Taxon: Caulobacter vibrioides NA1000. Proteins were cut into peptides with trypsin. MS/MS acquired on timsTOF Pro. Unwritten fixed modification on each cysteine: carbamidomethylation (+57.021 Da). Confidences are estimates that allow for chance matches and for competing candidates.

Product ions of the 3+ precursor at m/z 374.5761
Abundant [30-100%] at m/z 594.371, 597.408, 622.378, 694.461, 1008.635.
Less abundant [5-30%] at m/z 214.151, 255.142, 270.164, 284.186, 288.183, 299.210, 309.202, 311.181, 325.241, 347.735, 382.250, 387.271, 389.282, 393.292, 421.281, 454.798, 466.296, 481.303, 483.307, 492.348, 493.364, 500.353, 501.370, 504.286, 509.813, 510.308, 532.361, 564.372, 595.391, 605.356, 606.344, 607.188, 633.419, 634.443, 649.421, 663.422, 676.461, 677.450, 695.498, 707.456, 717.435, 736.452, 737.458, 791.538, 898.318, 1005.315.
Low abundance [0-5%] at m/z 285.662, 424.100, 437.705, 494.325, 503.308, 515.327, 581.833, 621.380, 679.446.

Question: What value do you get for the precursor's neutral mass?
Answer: With 1.00728 as the proton mass, (m/z − 1.00728) × 3 = 1120.706 Da.

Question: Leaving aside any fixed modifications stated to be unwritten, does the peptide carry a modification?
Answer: No reportable modification.

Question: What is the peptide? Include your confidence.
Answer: LTGRPPLIVR
Estimated confidence: 0.99

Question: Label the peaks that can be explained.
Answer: 299.21 -> y5^2 | 311.18 -> int(GRP) | 347.74 -> y6^2 | 387.27 -> y3 | 421.28 -> int(PPLI) | 500.35 -> y4 | 594.37 -> a6 | 597.41 -> y5 | 622.38 -> b6 | 694.46 -> y6 | 717.44 -> b7-H2O | 1008.64 -> y9

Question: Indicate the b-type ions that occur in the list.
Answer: b6.

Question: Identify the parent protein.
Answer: Endonuclease (CCNA_00579, A0A0H3C426), residues 9 to 18.

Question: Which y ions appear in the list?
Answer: y3, y4, y5, y6 and y9.

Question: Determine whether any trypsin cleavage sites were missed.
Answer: There are none.